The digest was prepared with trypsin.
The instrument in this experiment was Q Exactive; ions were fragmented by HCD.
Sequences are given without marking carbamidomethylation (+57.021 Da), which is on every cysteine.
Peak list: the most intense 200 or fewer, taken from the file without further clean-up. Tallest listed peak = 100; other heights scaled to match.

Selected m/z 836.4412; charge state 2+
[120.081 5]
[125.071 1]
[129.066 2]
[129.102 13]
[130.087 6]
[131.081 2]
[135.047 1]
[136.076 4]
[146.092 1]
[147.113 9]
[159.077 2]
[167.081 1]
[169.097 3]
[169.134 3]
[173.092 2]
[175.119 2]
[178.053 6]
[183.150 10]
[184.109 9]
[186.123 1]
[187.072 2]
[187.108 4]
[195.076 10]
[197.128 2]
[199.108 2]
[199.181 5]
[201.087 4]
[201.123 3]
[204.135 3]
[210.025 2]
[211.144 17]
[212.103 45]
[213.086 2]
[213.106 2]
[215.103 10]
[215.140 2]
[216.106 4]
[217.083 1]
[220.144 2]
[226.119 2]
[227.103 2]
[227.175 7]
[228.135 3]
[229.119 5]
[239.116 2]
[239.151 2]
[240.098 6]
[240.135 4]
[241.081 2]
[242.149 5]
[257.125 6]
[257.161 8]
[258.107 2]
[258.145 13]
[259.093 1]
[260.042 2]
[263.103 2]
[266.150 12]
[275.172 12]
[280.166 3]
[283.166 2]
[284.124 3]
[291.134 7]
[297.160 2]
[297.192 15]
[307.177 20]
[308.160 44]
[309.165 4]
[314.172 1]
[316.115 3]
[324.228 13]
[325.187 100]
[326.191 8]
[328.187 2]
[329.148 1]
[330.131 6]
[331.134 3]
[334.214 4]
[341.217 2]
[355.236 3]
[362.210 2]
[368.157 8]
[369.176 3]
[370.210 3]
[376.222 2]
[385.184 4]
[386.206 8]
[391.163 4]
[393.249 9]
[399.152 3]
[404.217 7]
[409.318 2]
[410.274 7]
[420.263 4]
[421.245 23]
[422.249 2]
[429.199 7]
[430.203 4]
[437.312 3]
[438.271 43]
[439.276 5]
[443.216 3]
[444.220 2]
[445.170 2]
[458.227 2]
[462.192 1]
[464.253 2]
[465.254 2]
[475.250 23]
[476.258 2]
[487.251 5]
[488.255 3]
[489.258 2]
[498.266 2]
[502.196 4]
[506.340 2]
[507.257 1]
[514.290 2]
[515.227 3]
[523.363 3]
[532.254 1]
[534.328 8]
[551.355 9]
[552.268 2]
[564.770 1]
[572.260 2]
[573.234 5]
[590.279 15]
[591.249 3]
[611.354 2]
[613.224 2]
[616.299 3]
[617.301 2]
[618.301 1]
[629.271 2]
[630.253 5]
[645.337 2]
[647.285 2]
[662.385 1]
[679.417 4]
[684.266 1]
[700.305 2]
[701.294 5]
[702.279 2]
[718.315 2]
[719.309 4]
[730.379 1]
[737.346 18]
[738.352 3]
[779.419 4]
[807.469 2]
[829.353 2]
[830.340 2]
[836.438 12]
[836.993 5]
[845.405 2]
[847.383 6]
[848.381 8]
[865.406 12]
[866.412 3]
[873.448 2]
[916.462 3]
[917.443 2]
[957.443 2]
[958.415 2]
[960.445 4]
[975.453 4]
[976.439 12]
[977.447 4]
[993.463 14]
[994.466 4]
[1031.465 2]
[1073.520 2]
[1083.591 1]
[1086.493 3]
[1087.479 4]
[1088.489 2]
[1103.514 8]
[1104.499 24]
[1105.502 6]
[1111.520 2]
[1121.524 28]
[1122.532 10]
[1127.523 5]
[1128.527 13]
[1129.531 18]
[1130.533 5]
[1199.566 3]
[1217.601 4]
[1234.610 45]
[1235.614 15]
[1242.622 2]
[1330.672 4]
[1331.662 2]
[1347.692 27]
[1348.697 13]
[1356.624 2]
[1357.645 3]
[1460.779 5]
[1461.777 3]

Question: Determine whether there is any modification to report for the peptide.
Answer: The answer is no.

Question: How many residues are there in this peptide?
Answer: 14 residues long.

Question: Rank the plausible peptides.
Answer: NPLLIQQQFDAEQK (confident, 99%)

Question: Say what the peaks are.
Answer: 120.08 -> imm(F); 129.10 -> y1-18; 130.09 -> y1-17; 147.11 -> y1; 159.08 -> DA-28 internal; 173.09 -> AE-28 internal; 183.15 -> PL-28 internal; 184.11 -> a2; 187.07 -> DA internal; 195.08 -> b2-17; 199.18 -> LL-28 internal; 201.09 -> AE internal; 211.14 -> PL internal; 212.10 -> b2; 213.11 -> b2 M+1; 227.18 -> LL internal; 240.10 -> EQ-18 internal; 242.15 -> IQ internal; 257.13 -> QQ internal; 257.16 -> y2-18; 258.11 -> EQ internal; 258.15 -> y2-17; 263.10 -> FD internal; 275.17 -> y2; 297.19 -> a3; 307.18 -> b3-18; 308.16 -> b3-17; 309.17 -> b3-17 M+1; 316.12 -> DAE internal; 324.23 -> PLL internal; 325.19 -> b3; 326.19 -> b3 M+1; 329.15 -> AEQ internal; 355.24 -> LIQ internal; 370.21 -> IQQ internal; 385.18 -> QQQ internal; 386.21 -> y3-18; 391.16 -> QFD internal; 404.22 -> y3; 410.27 -> a4; 420.26 -> b4-18; 421.25 -> b4-17; 422.25 -> b4-17 M+1; 437.31 -> PLLI internal; 438.27 -> b4; 439.28 -> b4 M+1; 458.23 -> y4-17; 475.25 -> y4; 476.26 -> y4 M+1; 498.27 -> IQQQ internal; 523.36 -> a5; 532.25 -> QQQF internal; 534.33 -> b5-17; 551.36 -> b5; 590.28 -> y5; 662.39 -> b6-17; 679.42 -> b6; 737.35 -> y6; 738.35 -> y6 M+1; 779.42 -> y13(2+); 807.47 -> b7; 836.44 -> precursor(2+); 848.38 -> y7-17; 865.41 -> y7; 866.41 -> y7 M+1; 975.45 -> y8-18; 976.44 -> y8-17; 977.45 -> y8-17 M+1; 993.46 -> y8; 994.47 -> y8 M+1; 1103.51 -> y9-18; 1104.50 -> y9-17; 1105.50 -> y9-17 M+1; 1121.52 -> y9; 1122.53 -> y9 M+1; 1234.61 -> y10; 1235.61 -> y10 M+1; 1330.67 -> y11-17; 1347.69 -> y11; 1348.70 -> y11 M+1; 1460.78 -> y12; 1461.78 -> y12 M+1

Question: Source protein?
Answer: Mitochondrial antiviral signaling protein (MAVS, A0A8V0YWE2, Gallus gallus), residues 344 to 357 (shared; other genes: 1).

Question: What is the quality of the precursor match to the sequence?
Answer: Calc. m/z 836.4387, error +3.0 ppm.

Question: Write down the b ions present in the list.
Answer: b2, b3, b4, b5, b6 and b7.